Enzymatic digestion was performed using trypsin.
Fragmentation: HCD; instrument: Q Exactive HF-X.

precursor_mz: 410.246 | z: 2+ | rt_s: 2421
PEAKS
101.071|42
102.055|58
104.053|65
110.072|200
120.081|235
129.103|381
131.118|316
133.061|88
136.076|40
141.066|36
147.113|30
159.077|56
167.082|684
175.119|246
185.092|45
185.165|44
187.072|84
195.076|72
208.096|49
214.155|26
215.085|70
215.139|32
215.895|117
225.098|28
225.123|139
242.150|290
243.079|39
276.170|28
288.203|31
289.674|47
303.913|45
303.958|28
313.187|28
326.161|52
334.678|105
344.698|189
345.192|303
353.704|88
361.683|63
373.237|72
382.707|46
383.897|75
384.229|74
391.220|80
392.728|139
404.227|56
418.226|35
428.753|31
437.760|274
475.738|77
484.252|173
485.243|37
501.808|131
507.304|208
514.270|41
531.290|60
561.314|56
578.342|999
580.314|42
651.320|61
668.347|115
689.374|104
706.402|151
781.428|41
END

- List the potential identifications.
  LQAGFKR (confidence 90%)

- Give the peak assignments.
  101.071 -> imm Q; 120.081 -> imm F; 175.119 -> y1; 214.155 -> a2; 225.123 -> b2-NH3; 242.150 -> b2; 289.674 -> y5^2+; 313.187 -> b3; 345.192 -> y6-NH3^2+; 353.704 -> y6^2+; 404.227 -> int(AGFK); 507.304 -> y4; 561.314 -> y5-NH3; 578.342 -> y5; 689.374 -> y6-NH3; 706.402 -> y6